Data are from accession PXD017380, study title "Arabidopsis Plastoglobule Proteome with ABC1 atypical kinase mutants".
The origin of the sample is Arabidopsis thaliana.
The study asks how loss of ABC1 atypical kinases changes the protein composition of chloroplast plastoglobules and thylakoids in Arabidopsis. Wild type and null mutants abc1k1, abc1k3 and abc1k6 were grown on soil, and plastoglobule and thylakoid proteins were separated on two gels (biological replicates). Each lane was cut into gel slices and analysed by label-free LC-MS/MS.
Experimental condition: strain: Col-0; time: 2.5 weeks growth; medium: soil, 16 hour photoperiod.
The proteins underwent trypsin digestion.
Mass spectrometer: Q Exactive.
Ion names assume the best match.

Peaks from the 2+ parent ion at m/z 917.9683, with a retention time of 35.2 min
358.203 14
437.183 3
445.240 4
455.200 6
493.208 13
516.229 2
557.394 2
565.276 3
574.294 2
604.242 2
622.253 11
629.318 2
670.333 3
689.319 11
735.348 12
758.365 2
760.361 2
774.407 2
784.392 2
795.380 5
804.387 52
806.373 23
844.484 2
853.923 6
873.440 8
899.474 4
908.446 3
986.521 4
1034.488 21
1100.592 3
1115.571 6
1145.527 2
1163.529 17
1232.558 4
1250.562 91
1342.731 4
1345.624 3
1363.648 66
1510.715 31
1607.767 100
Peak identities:
y4: 493.208
y5: 622.253
y7: 806.373
y9: 1034.488
y10: 1163.529
y11: 1250.562
y12: 1363.648
y13: 1510.715
y14: 1607.767
y14++: 804.387
y15++: 853.923
b12: 1342.731
y5-H2O: 604.242
y10-H2O: 1145.527
y11-H2O: 1232.558
y12-H2O: 1345.624
y14-H2O++: 795.380
int(PFISED): 689.319
ID: KVPFISEDIALEC(+57.02)EGK
Est. probability: 99%
Alternatives: none in contention
Elemental formula: C81H131N19O27S
Monoisotopic mass: 1833.9183 Da
Mass error: +2.1 ppm
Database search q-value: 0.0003
Source protein: Photosystem I reaction center subunit N, chloroplastic (PSAN, P49107)
Residues: 143-158
Neutral mass: 1833.922 Da
Order not fixed by the main ion series: D8-I9, A10-L11, C13-K16